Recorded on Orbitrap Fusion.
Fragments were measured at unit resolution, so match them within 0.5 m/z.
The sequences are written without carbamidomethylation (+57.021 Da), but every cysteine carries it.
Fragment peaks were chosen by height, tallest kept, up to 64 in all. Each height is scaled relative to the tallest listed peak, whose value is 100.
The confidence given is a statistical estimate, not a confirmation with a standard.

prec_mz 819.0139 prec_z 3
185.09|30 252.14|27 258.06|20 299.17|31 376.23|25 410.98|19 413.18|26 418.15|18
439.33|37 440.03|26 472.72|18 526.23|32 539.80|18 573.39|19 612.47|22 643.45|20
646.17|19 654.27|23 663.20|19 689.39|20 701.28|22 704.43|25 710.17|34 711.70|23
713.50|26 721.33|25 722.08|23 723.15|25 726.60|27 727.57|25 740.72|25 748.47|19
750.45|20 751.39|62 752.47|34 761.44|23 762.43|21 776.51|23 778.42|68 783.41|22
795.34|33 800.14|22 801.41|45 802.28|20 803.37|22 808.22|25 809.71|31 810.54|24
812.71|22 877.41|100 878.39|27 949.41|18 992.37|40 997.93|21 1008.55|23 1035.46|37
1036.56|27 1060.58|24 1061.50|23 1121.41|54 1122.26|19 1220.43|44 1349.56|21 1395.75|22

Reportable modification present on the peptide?
Yes. The peptide carries the following: a heavy SILAC label on K3, a heavy SILAC label on K6, phosphorylation on S15 and a heavy SILAC label on R21.

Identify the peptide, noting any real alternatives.
GMK(+8.01)DDK(+8.01)EEEEDGTGS(+79.97)PQLNNR(+10.01)
P(correct): 98%

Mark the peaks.
185.09 y1 +R(+10.01)
299.17 y2 +N
413.18 y3 +N
526.23 y4 +L
654.27 y5 +Q
751.39 y6 +P
376.23 y6²⁺
689.39 y12²⁺
1008.55 y17²⁺
800.14 y20³⁺ +MK(+8.01)D
440.03 b4
949.41 b8
539.80 b9²⁺ +E
740.72 b13²⁺
877.41 y8-H3PO4
439.33 y8-H3PO4²⁺
1035.46 y10-H3PO4
803.37 b7-NH3
410.98 b7²⁺ or y7-H3PO4²⁺
752.47 y6 M+1
878.39 y8-H3PO4 M+1
1036.56 y10-H3PO4 M+1

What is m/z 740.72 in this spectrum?
Assignment for m/z 740.72: b13²⁺, i.e. the first 13 residues (GMKDDKEEEEDGT), charge 2+.

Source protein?
Beta-arrestin-1 (ARRB1, P49407), residues 398 to 418.

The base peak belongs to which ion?
m/z 877.41 is y8-H3PO4: the last 8 residues (GSPQLNNR), charge 1+ after loss of phosphoric acid.

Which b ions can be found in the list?
b4, b8, b9 and b13.